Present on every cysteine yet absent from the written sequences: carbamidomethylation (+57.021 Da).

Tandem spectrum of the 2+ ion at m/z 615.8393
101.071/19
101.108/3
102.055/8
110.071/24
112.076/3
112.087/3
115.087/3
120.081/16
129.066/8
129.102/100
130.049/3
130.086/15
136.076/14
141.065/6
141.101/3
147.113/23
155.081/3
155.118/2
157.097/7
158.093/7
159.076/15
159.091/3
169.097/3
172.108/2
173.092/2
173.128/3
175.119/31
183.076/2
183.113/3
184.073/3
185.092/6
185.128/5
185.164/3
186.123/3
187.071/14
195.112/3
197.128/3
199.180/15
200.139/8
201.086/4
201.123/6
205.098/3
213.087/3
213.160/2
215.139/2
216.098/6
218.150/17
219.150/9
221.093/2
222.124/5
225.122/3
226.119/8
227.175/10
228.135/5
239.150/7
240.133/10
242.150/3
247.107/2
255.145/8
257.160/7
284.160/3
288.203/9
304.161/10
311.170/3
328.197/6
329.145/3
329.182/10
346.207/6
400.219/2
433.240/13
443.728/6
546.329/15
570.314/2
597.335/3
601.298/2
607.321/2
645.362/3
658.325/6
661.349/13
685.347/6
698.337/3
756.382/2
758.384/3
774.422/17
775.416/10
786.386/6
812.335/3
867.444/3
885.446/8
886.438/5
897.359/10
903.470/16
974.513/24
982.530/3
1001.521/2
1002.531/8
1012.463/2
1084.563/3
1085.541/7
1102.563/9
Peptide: KQAELDLSQAK - very high, 99%
Theoretical neutral mass: 1229.6616 Da; Backbone bonds with an ion: 10 of 10; Species: Neurospora crassa
Ions assigned: {"imm(Q)": 101.071, "a1": 101.108, "imm(E)": 102.055, "y1-H2O": 129.102, "y1-NH3": 130.086, "y1": 147.113, "y2-H2O": 200.139, "y2-NH3": 201.123, "y2": 218.150, "b2-H2O": 239.150, "b2-NH3": 240.133, "b2": 257.160, "b3-NH3": 311.170, "b3": 328.197, "int QAE": 329.145, "y3-NH3": 329.182, "y3": 346.207, "int LSQA": 400.219, "y4": 433.240, "y8-NH3++": 443.728, "y5": 546.329, "b5": 570.314, "p-NH3++": 607.321, "y6": 661.349, "b6": 685.347, "y7": 774.422, "b8-H2O": 867.444, "y8-NH3": 886.438, "y8": 903.470, "y9": 974.513, "b10": 1084.563, "y10-NH3": 1085.541, "y10": 1102.563}

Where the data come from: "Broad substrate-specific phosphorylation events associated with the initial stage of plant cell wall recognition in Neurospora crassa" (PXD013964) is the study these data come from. The sample is from Neurospora crassa. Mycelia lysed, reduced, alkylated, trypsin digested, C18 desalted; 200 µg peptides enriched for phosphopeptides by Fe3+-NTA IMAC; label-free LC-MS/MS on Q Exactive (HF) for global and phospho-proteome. Sample details: strain: FGSC 2489; genotype: wild type; medium: Vogel's salts, pre-grown on 2% sucrose; treatment: glucomannodextrins; dose: 2 mM; time: 2 minute. Proteolytic enzyme: trypsin.